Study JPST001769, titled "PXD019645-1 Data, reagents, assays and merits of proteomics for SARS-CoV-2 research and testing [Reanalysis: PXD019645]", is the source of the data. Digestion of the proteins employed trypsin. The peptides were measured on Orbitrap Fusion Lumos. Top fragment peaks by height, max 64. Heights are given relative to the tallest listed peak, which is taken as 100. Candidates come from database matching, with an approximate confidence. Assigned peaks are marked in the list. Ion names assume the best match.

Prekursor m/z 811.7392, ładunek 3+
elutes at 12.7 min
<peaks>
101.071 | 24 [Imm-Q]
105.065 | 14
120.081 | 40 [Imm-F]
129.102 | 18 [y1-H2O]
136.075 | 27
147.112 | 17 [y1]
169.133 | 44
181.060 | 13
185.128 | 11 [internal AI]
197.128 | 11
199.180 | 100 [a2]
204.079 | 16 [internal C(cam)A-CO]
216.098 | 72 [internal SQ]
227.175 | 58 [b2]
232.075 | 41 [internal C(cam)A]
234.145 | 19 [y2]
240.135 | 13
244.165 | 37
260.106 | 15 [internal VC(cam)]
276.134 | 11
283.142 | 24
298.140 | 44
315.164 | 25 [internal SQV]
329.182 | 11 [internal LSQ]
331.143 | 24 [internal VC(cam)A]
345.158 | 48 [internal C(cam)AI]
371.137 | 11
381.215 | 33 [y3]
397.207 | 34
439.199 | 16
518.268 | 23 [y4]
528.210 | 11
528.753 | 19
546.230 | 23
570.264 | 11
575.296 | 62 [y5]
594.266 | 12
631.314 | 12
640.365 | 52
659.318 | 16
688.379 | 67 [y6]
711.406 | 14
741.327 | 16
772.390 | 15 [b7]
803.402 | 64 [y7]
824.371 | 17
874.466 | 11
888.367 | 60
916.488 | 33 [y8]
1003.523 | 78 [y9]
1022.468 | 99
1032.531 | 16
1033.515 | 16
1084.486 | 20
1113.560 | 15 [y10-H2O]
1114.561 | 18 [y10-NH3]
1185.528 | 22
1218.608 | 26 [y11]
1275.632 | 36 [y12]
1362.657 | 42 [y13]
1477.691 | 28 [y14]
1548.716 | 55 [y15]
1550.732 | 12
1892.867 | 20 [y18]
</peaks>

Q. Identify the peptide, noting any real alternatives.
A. LLSQVC(cam)AIADSGSQSLDLGHFSK
Confidence: 0.99
Also possible: none in contention

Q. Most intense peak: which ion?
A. m/z 199.180 is assigned as a2, that is, the first 2 residues (LL), charge 1+, minus CO.

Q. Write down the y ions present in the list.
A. y1, y2, y3, y4, y5, y6, y7, y8, y9, y11, y12, y13, y14, y15 and y18.

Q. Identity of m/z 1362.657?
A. The peak at m/z 1362.657 belongs to y13, i.e. the last 13 residues (SGSQSLDLGHFSK), charge 1+.

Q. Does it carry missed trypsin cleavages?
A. There are none.